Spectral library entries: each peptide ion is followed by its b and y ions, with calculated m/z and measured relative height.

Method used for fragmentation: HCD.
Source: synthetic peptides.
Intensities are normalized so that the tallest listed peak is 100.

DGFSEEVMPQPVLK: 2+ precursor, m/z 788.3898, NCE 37
(147.11; 9) = y1;
(173.06; 5) = b2;
(260.20; 26) = y2;
(320.12; 12) = b3;
(359.27; 4) = y3;
(407.16; 5) = b4;
(456.32; 100) = y4;
(536.20; 2) = b5;
(584.38; 2) = y5;
(665.24; 3) = b6;
(681.43; 54) = y6;
(764.31; 1) = b7;
(812.47; 24) = y7;
(911.54; 8) = y8;
(1040.58; 8) = y9;
(1169.62; 4) = y10;
(1256.66; 5) = y11

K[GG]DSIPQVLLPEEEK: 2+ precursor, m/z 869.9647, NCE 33
(147.11; 4) = y1;
(276.16; 5) = y2;
(358.17; 22) = b2;
(405.20; 8) = y3;
(445.20; 10) = b3;
(534.24; 2) = y4;
(558.29; 21) = b4;
(591.32; 2) = y10^2;
(631.29; 100) = y5;
(744.38; 25) = y6;
(857.46; 15) = y7;
(882.47; 5) = b7;
(956.53; 9) = y8;
(995.55; 5) = b8;
(1084.59; 3) = y9;
(1108.64; 6) = b9;
(1181.64; 70) = y10;
(1381.76; 5) = y12

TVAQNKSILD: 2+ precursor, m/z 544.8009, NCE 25
(134.04; 8) = y1;
(201.12; 53) = b2;
(247.13; 43) = y2;
(272.16; 9) = b3;
(360.21; 1) = y3;
(365.20; 4) = b7^2;
(400.22; 4) = b4;
(409.22; 2) = y7^2;
(421.74; 6) = b8^2;
(444.74; 15) = y8^2;
(478.28; 11) = b9^2;
(494.28; 2) = y9^2;
(514.26; 2) = b5;
(575.34; 4) = y5;
(642.36; 14) = b6;
(689.38; 16) = y6;
(729.39; 12) = b7;
(817.44; 13) = y7;
(842.47; 59) = b8;
(888.48; 100) = y8;
(955.56; 5) = b9

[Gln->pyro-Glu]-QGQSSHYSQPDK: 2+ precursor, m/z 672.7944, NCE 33
(147.11; 25) = y1;
(169.06; 2) = b2;
(262.14; 16) = y2;
(297.12; 31) = b3;
(359.19; 100) = y3;
(384.15; 5) = b4;
(437.71; 12) = y7^2;
(481.22; 7) = y8^2;
(487.25; 3) = y4;
(524.74; 9) = y9^2;
(574.28; 23) = y5;
(588.77; 1) = y10^2;
(608.24; 32) = b6;
(617.28; 1) = y11^2;
(737.35; 26) = y6;
(771.31; 24) = b7;
(858.34; 20) = b8;
(874.41; 17) = y7;
(961.44; 8) = y8;
(986.40; 39) = b9;
(1048.47; 5) = y9;
(1083.45; 1) = b10;
(1198.48; 11) = b11

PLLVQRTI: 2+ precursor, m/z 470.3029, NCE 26
(211.14; 45) = b2;
(324.23; 17) = b3;
(354.23; 2) = b6^2;
(389.25; 3) = y3;
(404.76; 4) = b7^2;
(421.78; 1) = y7^2;
(423.30; 4) = b4;
(517.31; 20) = y4;
(616.38; 45) = y5;
(729.46; 100) = y6;
(842.55; 29) = y7

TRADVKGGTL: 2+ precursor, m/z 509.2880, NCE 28
(233.15; 43) = y2;
(258.16; 9) = b2;
(347.19; 11) = y4;
(364.71; 14) = b7^2;
(393.22; 27) = b8^2;
(443.74; 55) = b9^2;
(444.22; 100) = b4;
(475.29; 32) = y5;
(543.29; 55) = b5;
(574.36; 61) = y6;
(671.38; 95) = b6;
(728.40; 23) = b7;
(760.42; 27) = y8;
(785.43; 39) = b8

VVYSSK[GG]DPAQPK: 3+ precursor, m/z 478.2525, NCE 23
(199.14; 22) = b2;
(244.17; 10) = y2;
(270.66; 7) = y5^2;
(362.21; 2) = b3;
(372.22; 1) = y3;
(443.26; 1) = y4;
(447.22; 3) = b7^2;
(449.24; 2) = b4;
(492.76; 8) = y8^2;
(536.27; 11) = b5;
(540.31; 22) = y5;
(617.81; 100) = y10^2;
(655.34; 8) = y6;
(667.34; 13) = y11^2;
(893.44; 2) = b7;
(897.48; 1) = y7;
(984.51; 2) = y8;
(1071.54; 1) = y9